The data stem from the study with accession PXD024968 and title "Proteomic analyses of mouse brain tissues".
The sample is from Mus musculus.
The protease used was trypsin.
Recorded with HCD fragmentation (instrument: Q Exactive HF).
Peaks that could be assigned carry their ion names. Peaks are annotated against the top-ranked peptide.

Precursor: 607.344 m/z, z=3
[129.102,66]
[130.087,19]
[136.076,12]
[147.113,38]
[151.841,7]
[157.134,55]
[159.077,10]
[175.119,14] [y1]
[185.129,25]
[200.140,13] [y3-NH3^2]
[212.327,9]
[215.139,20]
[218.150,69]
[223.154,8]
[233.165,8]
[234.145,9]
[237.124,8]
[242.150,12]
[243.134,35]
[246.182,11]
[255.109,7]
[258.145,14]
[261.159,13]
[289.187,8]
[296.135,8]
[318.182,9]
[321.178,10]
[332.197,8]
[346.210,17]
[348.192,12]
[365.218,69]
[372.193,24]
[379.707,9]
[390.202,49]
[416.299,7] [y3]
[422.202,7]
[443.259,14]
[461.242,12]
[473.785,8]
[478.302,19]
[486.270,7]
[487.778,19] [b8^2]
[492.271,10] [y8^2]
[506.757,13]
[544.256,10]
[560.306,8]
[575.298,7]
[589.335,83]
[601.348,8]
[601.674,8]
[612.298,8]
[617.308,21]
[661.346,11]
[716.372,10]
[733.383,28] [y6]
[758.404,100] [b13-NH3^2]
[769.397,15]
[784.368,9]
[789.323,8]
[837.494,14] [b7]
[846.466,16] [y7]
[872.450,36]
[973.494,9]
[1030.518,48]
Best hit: RKPLNIDHLSDDKLR (confidence 90%)
Formula: C78H134N26O24
Calculated mass: 1819.0064 Da
Intensity explained: 17%
Measured neutral mass: 1819.010 Da
Order not shown by the fragments: R1-D7, S10-D12, K13-L14
Probable second peptide in the scan: ALGTNPTNAEVK, 2+, precursor 607.82. Ions: 147.113 (y1); 185.129 (b2); 242.150 (b3); 246.182 (y2); 560.306 (y5); 872.450 (y8); 973.494 (y9); 1030.518 (y10)